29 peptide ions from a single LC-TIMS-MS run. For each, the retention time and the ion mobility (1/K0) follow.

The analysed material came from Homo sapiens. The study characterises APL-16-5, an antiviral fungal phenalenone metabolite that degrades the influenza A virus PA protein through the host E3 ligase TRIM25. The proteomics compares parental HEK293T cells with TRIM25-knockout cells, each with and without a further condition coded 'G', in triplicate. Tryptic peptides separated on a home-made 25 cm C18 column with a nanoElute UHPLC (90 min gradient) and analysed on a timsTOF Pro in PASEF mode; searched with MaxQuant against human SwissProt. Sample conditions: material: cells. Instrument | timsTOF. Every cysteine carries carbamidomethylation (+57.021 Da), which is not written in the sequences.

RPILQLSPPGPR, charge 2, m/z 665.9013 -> 1/K0 0.968, RT 39.8 min
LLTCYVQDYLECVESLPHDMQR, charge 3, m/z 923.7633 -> 1/K0 1.109, RT 84.5 min
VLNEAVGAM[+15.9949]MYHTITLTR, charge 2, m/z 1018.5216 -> 1/K0 1.299, RT 56.4 min
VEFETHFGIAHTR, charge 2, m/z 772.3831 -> 1/K0 1.067, RT 34.2 min
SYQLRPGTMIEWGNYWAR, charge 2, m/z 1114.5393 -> 1/K0 1.243, RT 71.1 min
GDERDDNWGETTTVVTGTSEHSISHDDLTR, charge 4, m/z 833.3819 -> 1/K0 1.052, RT 38.9 min
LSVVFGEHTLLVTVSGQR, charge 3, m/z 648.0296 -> 1/K0 0.942, RT 68.4 min
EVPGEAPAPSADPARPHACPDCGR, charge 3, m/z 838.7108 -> 1/K0 0.956, RT 18.3 min
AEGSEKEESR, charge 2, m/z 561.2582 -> 1/K0 0.895, RT 2.1 min
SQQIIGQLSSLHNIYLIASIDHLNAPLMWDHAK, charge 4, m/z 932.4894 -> 1/K0 1.078, RT 84.1 min
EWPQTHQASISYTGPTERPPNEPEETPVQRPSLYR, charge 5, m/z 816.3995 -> 1/K0 1.041, RT 43.5 min
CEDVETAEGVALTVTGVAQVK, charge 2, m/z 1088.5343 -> 1/K0 1.247, RT 70.0 min
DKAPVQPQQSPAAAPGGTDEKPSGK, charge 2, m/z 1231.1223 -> 1/K0 1.253, RT 12.3 min
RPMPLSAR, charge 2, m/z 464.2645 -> 1/K0 0.849, RT 11.4 min
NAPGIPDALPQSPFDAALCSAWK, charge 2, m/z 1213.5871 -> 1/K0 1.310, RT 83.4 min
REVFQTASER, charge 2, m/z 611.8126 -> 1/K0 0.916, RT 11.5 min
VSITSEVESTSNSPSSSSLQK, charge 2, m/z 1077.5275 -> 1/K0 1.204, RT 35.5 min
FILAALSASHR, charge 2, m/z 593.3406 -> 1/K0 0.965, RT 48.7 min
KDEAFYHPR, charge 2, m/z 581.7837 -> 1/K0 0.915, RT 10.2 min
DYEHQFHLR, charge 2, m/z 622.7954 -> 1/K0 0.928, RT 25.8 min
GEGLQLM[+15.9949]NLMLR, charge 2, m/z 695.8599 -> 1/K0 0.987, RT 66.4 min
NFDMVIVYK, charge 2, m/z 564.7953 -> 1/K0 0.887, RT 58.6 min
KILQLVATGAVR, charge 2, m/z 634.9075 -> 1/K0 0.959, RT 39.1 min
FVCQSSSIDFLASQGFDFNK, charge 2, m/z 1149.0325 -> 1/K0 1.257, RT 78.4 min
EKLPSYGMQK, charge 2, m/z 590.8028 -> 1/K0 0.922, RT 19.0 min
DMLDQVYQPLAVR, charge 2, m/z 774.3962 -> 1/K0 1.024, RT 68.3 min
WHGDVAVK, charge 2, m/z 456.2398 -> 1/K0 0.840, RT 12.5 min
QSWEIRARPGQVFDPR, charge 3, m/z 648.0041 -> 1/K0 0.858, RT 41.6 min
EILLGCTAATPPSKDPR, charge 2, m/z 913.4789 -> 1/K0 1.138, RT 34.5 min